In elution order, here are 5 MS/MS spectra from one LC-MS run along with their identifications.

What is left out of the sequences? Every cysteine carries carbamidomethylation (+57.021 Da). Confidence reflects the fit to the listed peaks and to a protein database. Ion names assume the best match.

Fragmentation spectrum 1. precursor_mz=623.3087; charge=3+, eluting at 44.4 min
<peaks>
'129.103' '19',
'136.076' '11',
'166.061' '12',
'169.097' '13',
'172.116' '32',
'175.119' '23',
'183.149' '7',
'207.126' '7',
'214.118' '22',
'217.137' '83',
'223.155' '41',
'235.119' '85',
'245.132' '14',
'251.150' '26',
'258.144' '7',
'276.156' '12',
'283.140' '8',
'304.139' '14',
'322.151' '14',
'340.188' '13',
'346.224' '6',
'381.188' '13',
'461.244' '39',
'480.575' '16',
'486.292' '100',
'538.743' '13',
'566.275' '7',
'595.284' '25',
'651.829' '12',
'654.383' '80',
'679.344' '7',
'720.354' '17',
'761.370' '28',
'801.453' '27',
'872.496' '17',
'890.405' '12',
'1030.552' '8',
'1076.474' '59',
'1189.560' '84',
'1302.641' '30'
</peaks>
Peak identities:
ion	m/z
y1 +R	175.12
y4 +NTA	461.24
y6 +HY	761.37
y6++	381.19
y7 +E	890.41
y9 +GE	1076.47
y9++	538.74
y10 +L	1189.56
y10++	595.28
y11 +I	1302.64
y11++	651.83
y12++ +H	720.35
b2 +ML	245.13
b5 +SPH	566.28
a2	217.14
int(HI-CO)	223.16
int(PH)	235.12
int(HI)	251.15
int(SPH-H2O)	304.14
int(SPH)	322.15
immonium Y	136.08
Proposed sequence: MLSPHILGEEHYNTAR 0.99

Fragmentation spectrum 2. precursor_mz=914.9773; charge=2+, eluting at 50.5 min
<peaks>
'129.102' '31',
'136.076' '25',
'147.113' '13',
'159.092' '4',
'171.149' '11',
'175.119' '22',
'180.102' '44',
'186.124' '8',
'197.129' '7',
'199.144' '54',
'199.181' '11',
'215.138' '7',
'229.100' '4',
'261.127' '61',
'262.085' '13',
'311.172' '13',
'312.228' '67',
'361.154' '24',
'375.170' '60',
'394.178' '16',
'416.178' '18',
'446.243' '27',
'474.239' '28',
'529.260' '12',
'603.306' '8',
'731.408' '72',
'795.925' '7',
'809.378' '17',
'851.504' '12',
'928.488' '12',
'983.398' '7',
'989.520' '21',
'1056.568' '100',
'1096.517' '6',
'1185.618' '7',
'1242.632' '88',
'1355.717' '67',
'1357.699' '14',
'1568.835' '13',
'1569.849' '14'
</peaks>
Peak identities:
ion	m/z
y1 +K	147.11
y6	731.41
y9 +PID	1056.57
y10 +E	1185.62
y11 +G	1242.63
y12 +L	1355.72
y14 +NV	1568.84
b2 +IM[Oxidation]	261.13
b3 +N	375.17
b4 +V	474.24
y1-H2O	129.10
b2-CH4SO	197.13
b3-CH4SO	311.17
a4	446.24
int(M[Oxidation]N)	262.09
int(M[Oxidation]NV)	361.15
y14 M+1	1569.85
Proposed sequence: IM[Oxidation]NVLGEPIDERGEIK 0.99

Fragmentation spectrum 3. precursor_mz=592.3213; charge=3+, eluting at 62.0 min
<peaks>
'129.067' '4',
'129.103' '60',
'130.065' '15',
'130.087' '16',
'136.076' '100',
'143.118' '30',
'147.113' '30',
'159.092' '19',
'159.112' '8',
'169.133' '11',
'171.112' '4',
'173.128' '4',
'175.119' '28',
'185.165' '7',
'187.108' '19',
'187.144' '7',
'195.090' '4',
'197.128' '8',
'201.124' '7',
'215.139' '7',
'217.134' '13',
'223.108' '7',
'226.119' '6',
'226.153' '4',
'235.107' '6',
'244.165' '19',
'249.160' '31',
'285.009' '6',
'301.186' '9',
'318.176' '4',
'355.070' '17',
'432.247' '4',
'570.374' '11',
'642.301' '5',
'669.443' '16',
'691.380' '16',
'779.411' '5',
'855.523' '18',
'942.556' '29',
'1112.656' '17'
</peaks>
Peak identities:
ion	m/z
y1 +K	147.11
y5	570.37
y6 +V	669.44
y7 +W	855.52
y8 +S	942.56
y10 +GL	1112.66
y1-H2O	129.10
y1-NH3	130.09
a2	249.16
int(GA)	129.07
int(GL-CO)	143.12
int(PV-CO)	169.13
int(GL)	171.11
int(LS-CO)	173.13
int(PV)	197.13
int(LS)	201.12
immonium Y	136.08
immonium W	159.09
Proposed sequence: LYGAEEGLSWVARPVK 0.90

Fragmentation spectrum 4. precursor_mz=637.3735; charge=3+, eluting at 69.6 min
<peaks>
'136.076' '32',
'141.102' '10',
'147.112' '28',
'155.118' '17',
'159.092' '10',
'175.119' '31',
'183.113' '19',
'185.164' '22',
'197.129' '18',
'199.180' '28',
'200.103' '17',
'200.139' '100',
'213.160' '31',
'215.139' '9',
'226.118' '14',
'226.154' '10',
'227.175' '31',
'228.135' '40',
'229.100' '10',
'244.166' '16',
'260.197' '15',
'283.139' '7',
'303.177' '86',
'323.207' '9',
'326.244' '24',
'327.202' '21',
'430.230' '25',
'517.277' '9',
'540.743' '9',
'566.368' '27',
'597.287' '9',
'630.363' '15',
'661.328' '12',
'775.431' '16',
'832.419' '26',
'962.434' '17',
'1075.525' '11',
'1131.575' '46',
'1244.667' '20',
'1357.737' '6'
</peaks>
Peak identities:
ion	m/z
y1 +R	175.12
y2 +Q	303.18
y4 +VD	517.28
y5 +L	630.36
y7 +SD	832.42
y10 +GNK	1131.58
y11 +I	1244.67
y12 +L	1357.74
b2 +NI	228.14
b3 +V	327.20
a2	200.14
int(IV-CO)	185.16
int(II-CO)	199.18
int(IV)	213.16
int(II)	227.18
int(IVI)	326.24
Proposed sequence: NIVIILIGNKSDLVDQR 0.99

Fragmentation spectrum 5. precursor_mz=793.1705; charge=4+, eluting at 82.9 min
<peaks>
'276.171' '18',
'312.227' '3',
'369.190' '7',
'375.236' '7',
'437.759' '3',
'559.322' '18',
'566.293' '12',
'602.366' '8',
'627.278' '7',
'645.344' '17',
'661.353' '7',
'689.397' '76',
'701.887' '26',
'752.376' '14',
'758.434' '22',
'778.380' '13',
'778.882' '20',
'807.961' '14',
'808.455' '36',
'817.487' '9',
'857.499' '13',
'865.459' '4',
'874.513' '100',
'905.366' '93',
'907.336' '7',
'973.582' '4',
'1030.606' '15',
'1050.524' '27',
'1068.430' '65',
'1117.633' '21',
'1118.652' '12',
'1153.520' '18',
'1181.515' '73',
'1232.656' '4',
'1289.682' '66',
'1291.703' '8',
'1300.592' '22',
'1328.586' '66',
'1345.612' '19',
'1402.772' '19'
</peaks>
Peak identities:
ion	m/z
y3 +LSR	375.24
y5 +NL	602.37
y6 +S	689.40
y7 +K	817.49
y8 +G	874.51
y8++	437.76
y9 +V	973.58
y10 +G	1030.61
y11 +S	1117.63
y11++	559.32
y12 +D	1232.66
y13 +G	1289.68
y13++	645.34
y14 +I	1402.77
y14++	701.89
y15++ +L	758.43
y16++ +V	807.96
y17++ +V	857.50
b3 +RPD	369.19
b5 +EE	627.28
b7 +YD	905.37
b8 +Y	1068.43
b9 +L	1181.52
b10 +F	1328.59
b12++ +KV	778.38
a9	1153.52
a10	1300.59
int(FK)	276.17
int(VVL)	312.23
b12++ M+1	778.88
Proposed sequence: RPDEEYDYLFKVVLIGDSGVGKSNLLSR 0.99

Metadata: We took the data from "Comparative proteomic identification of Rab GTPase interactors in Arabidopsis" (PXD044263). The sample was taken from Arabidopsis thaliana. Sample conditions: strain: Col-0; material: roots; treatment: naphthyl acetic acid; dose: 5 µM; time: 3 days after treatment (17 days growth); medium: 0.3x Murashige and Skoog, 1% sucrose, liquid; extract: anti-GFP co-immunoprecipitation of crosslinked microsomes. Cleavage enzyme: trypsin. The mass spectrometer was Q Exactive.